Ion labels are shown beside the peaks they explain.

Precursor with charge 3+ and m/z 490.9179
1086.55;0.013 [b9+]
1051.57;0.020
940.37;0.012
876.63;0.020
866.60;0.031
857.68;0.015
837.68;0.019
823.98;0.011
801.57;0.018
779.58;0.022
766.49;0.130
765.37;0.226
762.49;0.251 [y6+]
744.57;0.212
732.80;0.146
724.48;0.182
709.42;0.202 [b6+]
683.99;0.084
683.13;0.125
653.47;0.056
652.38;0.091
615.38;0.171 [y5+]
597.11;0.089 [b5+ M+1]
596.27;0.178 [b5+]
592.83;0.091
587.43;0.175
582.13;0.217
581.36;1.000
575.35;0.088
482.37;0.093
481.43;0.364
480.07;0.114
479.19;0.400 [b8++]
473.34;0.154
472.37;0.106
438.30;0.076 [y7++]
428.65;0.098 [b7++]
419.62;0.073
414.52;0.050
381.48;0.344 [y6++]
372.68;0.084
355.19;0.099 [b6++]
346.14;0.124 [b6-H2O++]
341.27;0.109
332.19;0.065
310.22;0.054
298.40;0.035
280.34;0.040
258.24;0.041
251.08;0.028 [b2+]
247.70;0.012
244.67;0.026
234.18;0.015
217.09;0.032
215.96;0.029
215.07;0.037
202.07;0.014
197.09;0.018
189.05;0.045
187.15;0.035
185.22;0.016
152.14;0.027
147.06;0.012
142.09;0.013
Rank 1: LHDETLFTEMVK[Label:13C(6)15N(2)], probability 99%
Calculated mass: 1469.7316 Da
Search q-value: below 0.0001
Protein: Phage cI-like repressor (NWMN_1921, A0A0H3KDZ7)
Position in protein: 137-148
Organism: Staphylococcus aureus
Residues the ladder does not order: L1-H2, D3-T5, M10-K12

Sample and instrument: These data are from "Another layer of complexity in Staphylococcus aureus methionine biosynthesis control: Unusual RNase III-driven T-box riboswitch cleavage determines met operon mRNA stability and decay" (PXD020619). Species: Staphylococcus aureus subsp. aureus str. Newman. Sample conditions: strain: Newman; material: cells; medium: chemically defined medium without methionine; treatment: methionine addition after methionine deprivation; dose: 10 mM methionine. Proteolytic enzyme: trypsin. The fragment scans are low resolution (about ±0.5 m/z).